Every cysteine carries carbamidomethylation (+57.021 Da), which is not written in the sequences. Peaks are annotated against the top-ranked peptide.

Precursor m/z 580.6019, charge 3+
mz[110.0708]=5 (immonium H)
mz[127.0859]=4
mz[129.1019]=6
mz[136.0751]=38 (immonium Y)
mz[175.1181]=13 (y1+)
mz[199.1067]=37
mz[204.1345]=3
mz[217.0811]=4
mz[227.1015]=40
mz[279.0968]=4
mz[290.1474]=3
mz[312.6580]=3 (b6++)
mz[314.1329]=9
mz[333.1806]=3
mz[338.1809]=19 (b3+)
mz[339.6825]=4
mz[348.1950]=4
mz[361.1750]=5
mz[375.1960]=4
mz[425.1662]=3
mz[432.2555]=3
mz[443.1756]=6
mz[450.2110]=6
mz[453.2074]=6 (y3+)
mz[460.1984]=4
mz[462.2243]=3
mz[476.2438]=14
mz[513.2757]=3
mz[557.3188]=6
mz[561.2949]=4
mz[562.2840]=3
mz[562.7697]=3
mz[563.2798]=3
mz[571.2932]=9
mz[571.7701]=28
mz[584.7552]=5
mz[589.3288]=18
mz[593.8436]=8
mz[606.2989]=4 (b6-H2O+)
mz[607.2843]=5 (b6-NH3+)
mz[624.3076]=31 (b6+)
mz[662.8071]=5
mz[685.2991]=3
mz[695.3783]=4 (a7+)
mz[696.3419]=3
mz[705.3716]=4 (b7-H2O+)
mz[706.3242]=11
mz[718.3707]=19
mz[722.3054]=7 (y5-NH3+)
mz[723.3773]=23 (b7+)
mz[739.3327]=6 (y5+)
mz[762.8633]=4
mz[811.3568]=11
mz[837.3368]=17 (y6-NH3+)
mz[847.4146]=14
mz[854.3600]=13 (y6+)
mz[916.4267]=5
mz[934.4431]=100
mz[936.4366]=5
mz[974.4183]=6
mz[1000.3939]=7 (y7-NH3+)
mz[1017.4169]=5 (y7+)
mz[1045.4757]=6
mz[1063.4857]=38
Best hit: VTHTGQVYDDK(+43.01)DYR
Confidence in the match: strong, 90%
Mods: carbamylation on K11 | Formula: C74H110N22O27 | Error: -4.1 ppm | Intensity explained: 30% | Cleavages seen: 7 of 13 | Source protein: NADH dehydrogenase [ubiquinone] iron-sulfur protein 6, mitochondrial (NDUFS6, O75380) | Species: Homo sapiens

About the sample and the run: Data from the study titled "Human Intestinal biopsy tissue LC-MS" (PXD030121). The specimen is from Homo sapiens. Sample details: material: colon biopsy tissue; clinical group: severe ulcerative colitis; treatment: none (no infliximab history). Proteins were proteolysed with trypsin. Fragmentation by HCD; spectra measured on Orbitrap Exploris 480.